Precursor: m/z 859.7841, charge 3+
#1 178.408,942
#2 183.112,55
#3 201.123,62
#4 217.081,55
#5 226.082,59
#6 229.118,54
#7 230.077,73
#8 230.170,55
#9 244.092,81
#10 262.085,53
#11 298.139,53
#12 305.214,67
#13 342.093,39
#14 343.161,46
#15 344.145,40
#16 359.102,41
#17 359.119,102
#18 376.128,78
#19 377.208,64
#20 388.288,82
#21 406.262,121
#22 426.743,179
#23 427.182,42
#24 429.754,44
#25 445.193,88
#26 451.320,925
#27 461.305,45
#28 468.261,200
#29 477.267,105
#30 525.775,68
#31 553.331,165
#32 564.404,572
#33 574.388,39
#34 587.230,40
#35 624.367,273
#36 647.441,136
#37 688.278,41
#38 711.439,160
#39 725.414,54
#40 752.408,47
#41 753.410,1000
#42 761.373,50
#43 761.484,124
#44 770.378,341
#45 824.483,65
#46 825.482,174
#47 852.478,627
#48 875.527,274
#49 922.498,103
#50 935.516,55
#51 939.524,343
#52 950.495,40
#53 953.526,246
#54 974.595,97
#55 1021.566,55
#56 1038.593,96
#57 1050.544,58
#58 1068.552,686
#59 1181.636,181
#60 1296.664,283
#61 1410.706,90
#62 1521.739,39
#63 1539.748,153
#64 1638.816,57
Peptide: [TMTpro]-TFAEVTDLDNEVNNM[Oxidation]LK[TMTpro] (99%)
Monoisotopic mass: 2576.3289 Da
Mass error: +0.6 ppm
Explained intensity: 76%
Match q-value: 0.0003
Source protein: Laminin subunit gamma-1 (LAMC1, P11047)
Species: Homo sapiens
Observed mass: 2576.330 Da
Marked peaks:
#1 178.408,942 "?"
#2 183.112,55 "internal VT-H2O"
#3 201.123,62 "internal VT"
#4 217.081,55 "internal TD"
#5 226.082,59 "internal NE-H2O"
#6 229.118,54 "internal EV"
#7 230.077,73 "internal DN"
#8 230.170,55 "?"
#9 244.092,81 "internal NE"
#10 262.085,53 "internal NM[Oxidation]"
#11 298.139,53 "?"
#12 305.214,67 "whole tag"
#13 342.093,39 "?"
#14 343.161,46 "internal LDN"
#15 344.145,40 "internal DLD"
#16 359.102,41 "?"
#17 359.119,102 "internal DNE"
#18 376.128,78 "internal NNM[Oxidation]"
#19 377.208,64 "?"
#20 388.288,82 "?"
#21 406.262,121 "b1"
#22 426.743,179 "?"
#23 427.182,42 "?"
#24 429.754,44 "?"
#25 445.193,88 "internal EVTD"
#26 451.320,925 "y1"
#27 461.305,45 "?"
#28 468.261,200 "?"
#29 477.267,105 "?"
#30 525.775,68 "?"
#31 553.331,165 "b2"
#32 564.404,572 "y2"
#33 574.388,39 "?"
#34 587.230,40 "?"
#35 624.367,273 "b3"
#36 647.441,136 "y3-CH4SO"
#37 688.278,41 "?"
#38 711.439,160 "y3"
#39 725.414,54 "a4"
#40 752.408,47 "?"
#41 753.410,1000 "b4"
#42 761.373,50 "?"
#43 761.484,124 "y4-CH4SO"
#44 770.378,341 "?"
#45 824.483,65 "a5"
#46 825.482,174 "y4"
#47 852.478,627 "b5"
#48 875.527,274 "y5-CH4SO"
#49 922.498,103 "y5-NH3"
#50 935.516,55 "b6-H2O"
#51 939.524,343 "y5"
#52 950.495,40 "?"
#53 953.526,246 "b6"
#54 974.595,97 "y6-CH4SO"
#55 1021.566,55 "y6-NH3"
#56 1038.593,96 "y6"
#57 1050.544,58 "b7-H2O"
#58 1068.552,686 "b7"
#59 1181.636,181 "b8"
#60 1296.664,283 "b9"
#61 1410.706,90 "b10"
#62 1521.739,39 "b11-H2O"
#63 1539.748,153 "b11"
#64 1638.816,57 "b12"

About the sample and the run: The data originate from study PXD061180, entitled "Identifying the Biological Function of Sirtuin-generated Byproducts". Sample organism: Homo sapiens. Experimental condition: strain: HCT116; material: cell lysate; extract: soluble fraction after 48-58 °C heat gradient; multiplexed treatments: water control, O-acetyl-ADP-ribose, ADP-ribose, nicotinamide, NAD, AMP (1 mM each). Digestion was done with trypsin. The instrument was Orbitrap Fusion Lumos, and the fragmentation method was HCD.